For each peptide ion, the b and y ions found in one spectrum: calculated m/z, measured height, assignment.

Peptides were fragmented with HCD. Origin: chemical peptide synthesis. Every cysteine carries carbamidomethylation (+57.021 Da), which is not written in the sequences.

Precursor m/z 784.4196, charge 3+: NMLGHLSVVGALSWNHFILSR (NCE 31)
175.119; 100.0 y1,
246.091; 39.2 b2,
262.151; 30.7 y2,
488.319; 34.5 y4,
635.388; 39.4 y5,
666.339; 35.1 b6,
772.446; 57.0 y6,
843.460; 28.8 y15++,
852.440; 27.6 b8,
886.489; 63.7 y7,
1072.569; 31.8 y8,
1079.567; 47.9 b11,
1159.601; 66.4 y9,
1400.743; 46.6 y12

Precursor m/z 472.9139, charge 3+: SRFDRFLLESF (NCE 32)
166.086; 98.0 y1,
253.118; 21.2 y2,
331.672; 11.8 b5++,
391.209; 6.4 b3,
461.748; 38.5 b7++,
506.236; 8.4 b4,
518.290; 49.2 b8++,
582.812; 100.0 b9++,
626.328; 32.7 b10++

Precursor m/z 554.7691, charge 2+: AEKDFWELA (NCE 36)
201.087; 25.1 b2,
203.139; 100.0 y2,
329.182; 9.1 b3,
389.182; 8.1 b6++,
444.209; 45.0 b4,
453.703; 8.5 b7++,
591.277; 40.6 b5,
777.357; 47.7 b6,
906.399; 57.8 b7,
908.451; 6.4 y7,
1019.483; 3.6 b8

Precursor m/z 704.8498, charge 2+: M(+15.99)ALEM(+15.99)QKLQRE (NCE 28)
148.060; 2.0 y1,
219.080; 75.9 b2,
304.162; 56.9 y2,
332.164; 81.6 b3,
432.220; 67.0 y3,
461.206; 28.4 b4,
474.750; 15.4 y7++,
539.271; 29.7 y8++,
545.304; 88.2 y4,
595.814; 100.0 y9++,
608.242; 7.7 b5,
631.323; 83.1 b10++,
631.332; 83.1 y10++,
736.300; 7.2 b6,
801.458; 34.1 y6,
864.395; 12.0 b7,
948.493; 42.6 y7,
977.479; 16.8 b8,
1077.536; 60.1 y8,
1105.538; 10.1 b9,
1190.620; 26.7 y9,
1261.639; 5.6 b10,
1261.657; 5.6 y10

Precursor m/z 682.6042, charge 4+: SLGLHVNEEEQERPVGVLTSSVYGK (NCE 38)
147.113; 28.2 y1,
201.123; 23.9 b2,
204.134; 61.6 y2,
258.145; 29.3 b3,
367.198; 100.0 y3,
371.229; 4.2 b4,
466.266; 13.5 y4,
508.288; 35.4 b5,
553.298; 26.6 y5,
607.356; 20.4 b6,
640.330; 43.1 y6,
721.399; 7.8 b7,
741.378; 52.2 y7,
761.368; 16.7 b13++,
809.895; 6.7 b14++,
850.442; 12.4 b8,
854.462; 11.7 y8,
859.429; 7.4 b15++,
874.963; 7.7 y16++,
887.940; 52.8 b16++,
937.474; 17.6 b17++,
979.484; 7.1 b9,
994.016; 3.6 b18++,
1010.552; 2.6 y10,
1108.527; 4.4 b10,
1110.561; 2.5 y20++

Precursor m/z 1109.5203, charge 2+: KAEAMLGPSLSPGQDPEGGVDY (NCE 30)
182.081; 4.3 y1,
200.139; 2.9 b2,
297.108; 26.3 y2,
329.182; 7.0 b3,
396.177; 3.5 y3,
400.219; 10.4 b4,
453.198; 1.8 y4,
510.219; 8.4 y5,
531.260; 25.2 b5,
639.262; 2.9 y6,
644.344; 61.4 b6,
701.365; 32.3 b7,
736.315; 100.0 y7,
741.867; 3.3 b15++,
798.418; 2.9 b8,
851.342; 14.7 y8,
854.914; 2.9 b17++,
883.425; 4.2 b18++,
885.450; 13.7 b9,
911.936; 10.9 b19++,
961.470; 4.8 b20++,
979.400; 2.0 y9,
998.534; 47.9 b10,
1018.983; 3.0 b21++,
1036.422; 2.2 y10,
1085.566; 93.4 b11,
1133.475; 78.5 y11,
1182.619; 2.8 b12,
1220.507; 19.4 y12,
1239.640; 3.6 b13,
1333.591; 1.1 y13,
1367.699; 10.7 b14,
1482.726; 9.4 b15

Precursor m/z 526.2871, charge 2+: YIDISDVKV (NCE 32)
118.086; 5.6 y1,
246.181; 44.7 y2,
277.155; 20.6 b2,
345.250; 22.5 y3,
392.182; 27.8 b3,
460.277; 5.1 y4,
547.309; 21.4 y5,
660.393; 17.6 y6,
775.420; 100.0 y7,
888.504; 18.1 y8

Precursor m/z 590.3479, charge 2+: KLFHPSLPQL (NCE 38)
132.102; 21.8 y1,
242.186; 4.1 b2,
260.160; 19.9 y2,
312.187; 7.1 b5++,
355.703; 19.2 b6++,
357.213; 95.2 y3,
389.255; 17.4 b3,
412.245; 12.8 b7++,
460.771; 7.9 b8++,
470.297; 5.7 y4,
526.314; 100.0 b4,
623.366; 16.8 b5,
654.382; 6.7 y6,
710.398; 18.0 b6,
791.441; 2.0 y7,
823.482; 89.6 b7,
920.535; 3.8 b8,
938.509; 3.4 y8,
1048.594; 4.9 b9,
1051.594; 2.5 y9

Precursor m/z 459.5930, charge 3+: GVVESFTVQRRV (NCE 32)
118.086; 4.7 y1,
157.097; 13.6 b2,
256.166; 3.5 b3,
453.269; 7.7 y7++,
496.785; 52.2 y8++,
552.296; 12.9 b10++,
561.307; 94.4 y9++,
610.841; 100.0 y10++,
758.463; 2.1 y6

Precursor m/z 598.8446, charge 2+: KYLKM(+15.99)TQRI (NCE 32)
292.166; 33.3 b2,
396.723; 22.3 y6++,
405.250; 47.2 b3,
416.262; 15.6 y3,
453.266; 28.0 y7++,
517.309; 40.7 y4,
533.345; 19.9 b4,
534.797; 53.8 y8++,
664.345; 68.1 y5,
792.440; 95.6 y6,
905.524; 100.0 y7,
1068.587; 59.6 y8

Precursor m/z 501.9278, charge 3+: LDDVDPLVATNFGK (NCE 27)
147.113; 35.5 y1,
229.118; 46.0 b2,
558.241; 91.9 b5,
637.330; 76.6 y6,
655.293; 100.0 b6,
736.399; 68.3 y7,
768.377; 95.6 b7,
946.536; 30.1 y9

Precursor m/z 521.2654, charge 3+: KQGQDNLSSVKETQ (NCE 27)
147.076; 13.4 y1,
248.124; 1.8 y2,
257.161; 2.4 b2,
279.138; 1.7 b5++,
302.669; 1.7 y5++,
314.182; 1.0 b3,
336.159; 32.8 b6++,
346.185; 2.9 y6++,
377.167; 1.2 y3,
389.701; 5.5 y7++,
392.701; 37.3 b7++,
436.217; 22.1 b8++,
442.241; 5.3 b4,
446.243; 1.4 y8++,
479.733; 2.0 b9++,
503.264; 2.4 y9++,
505.262; 20.6 y4,
529.267; 1.9 b10++,
557.268; 12.0 b5,
593.315; 0.9 b11++,
604.330; 15.5 y5,
657.836; 10.5 b12++,
671.311; 100.0 b6,
691.362; 55.7 y6,
708.360; 40.5 b13++,
717.347; 3.1 y13++,
778.394; 64.9 y7,
784.395; 30.0 b7,
871.427; 4.6 b8,
891.478; 2.8 y8,
958.459; 2.1 b9,
1057.527; 3.4 b10

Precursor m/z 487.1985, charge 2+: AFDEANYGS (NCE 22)
163.071; 4.7 y2,
219.113; 100.0 b2,
326.135; 11.7 y3,
334.140; 25.5 b3,
440.178; 6.7 y4,
463.182; 9.7 b4,
511.215; 9.5 y5,
534.219; 5.4 b5,
640.257; 5.5 y6,
648.262; 14.7 b6,
755.284; 54.4 y7,
902.353; 5.4 y8